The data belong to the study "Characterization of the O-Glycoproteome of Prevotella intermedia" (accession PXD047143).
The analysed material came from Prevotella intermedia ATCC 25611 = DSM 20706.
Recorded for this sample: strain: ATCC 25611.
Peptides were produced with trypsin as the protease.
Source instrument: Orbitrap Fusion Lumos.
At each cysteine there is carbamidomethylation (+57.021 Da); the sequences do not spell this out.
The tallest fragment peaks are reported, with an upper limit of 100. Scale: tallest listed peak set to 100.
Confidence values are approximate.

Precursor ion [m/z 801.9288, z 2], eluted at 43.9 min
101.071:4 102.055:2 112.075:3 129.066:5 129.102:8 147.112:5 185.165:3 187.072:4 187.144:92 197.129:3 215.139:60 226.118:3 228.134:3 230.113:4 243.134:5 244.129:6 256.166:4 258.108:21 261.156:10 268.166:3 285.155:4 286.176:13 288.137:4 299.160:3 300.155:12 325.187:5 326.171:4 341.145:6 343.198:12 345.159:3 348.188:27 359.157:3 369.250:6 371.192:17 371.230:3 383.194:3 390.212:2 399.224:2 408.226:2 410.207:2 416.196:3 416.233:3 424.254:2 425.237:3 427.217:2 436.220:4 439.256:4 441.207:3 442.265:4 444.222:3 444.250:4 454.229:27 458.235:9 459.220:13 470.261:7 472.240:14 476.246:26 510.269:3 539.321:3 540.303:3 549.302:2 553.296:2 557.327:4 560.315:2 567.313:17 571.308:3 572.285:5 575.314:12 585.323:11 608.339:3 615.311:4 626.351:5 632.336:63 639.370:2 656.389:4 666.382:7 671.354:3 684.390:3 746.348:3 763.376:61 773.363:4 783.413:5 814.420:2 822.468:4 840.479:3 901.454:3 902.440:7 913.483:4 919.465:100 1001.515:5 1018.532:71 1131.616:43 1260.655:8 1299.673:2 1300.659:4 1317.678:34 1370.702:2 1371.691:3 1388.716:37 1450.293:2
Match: TLAGELVK[Formyl]MGVQSNK
Assignment confidence: 0.90
Also possible: none in contention
Modifications: formylation on K8; Formula: C68H119N19O23S; Mass error: -1.0 ppm; Explained intensity: 87%; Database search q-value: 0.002; Order taken from the database: T1-L2
Assignments: 101.071 is imm Q, 102.055 is imm E, 129.066 is int AG, 129.102 is y1-H2O, 147.112 is y1, 187.072 is int GE, 187.144 is a2, 197.129 is b2-H2O, 215.139 is b2, 228.134 is int VQ, 243.134 is int EL, 244.129 is y2-NH3, 256.166 is int VK[Formyl], 258.108 is int AGE, 261.156 is y2, 268.166 is b3-H2O, 285.155 is int GVQ, 286.176 is b3, 288.137 is int K[Formyl]M, 300.155 is int GEL, 325.187 is b4-H2O, 343.198 is b4, 345.159 is int K[Formyl]MG, 348.188 is y3, 369.250 is int LVK[Formyl], 371.192 is int LAGE, 399.224 is int GELV, 416.196 is int MGVQ, 454.229 is b5-H2O, 458.235 is y4-H2O, 459.220 is y4-NH3, 472.240 is b5, 476.246 is y4, 557.327 is a6, 567.313 is b6-H2O, 575.314 is y5, 585.323 is b6, 615.311 is y6-NH3, 632.336 is y6, 666.382 is b7-H2O, 684.390 is b7, 746.348 is y7-NH3, 763.376 is y7, 822.468 is b8-H2O, 840.479 is b8, 901.454 is y8-H2O, 902.440 is y8-NH3, 919.465 is y8, 1001.515 is y9-NH3, 1018.532 is y9, 1131.616 is y10, 1260.655 is y11, 1299.673 is y12-H2O, 1300.659 is y12-NH3, 1317.678 is y12, 1370.702 is y13-H2O, 1371.691 is y13-NH3, 1388.716 is y13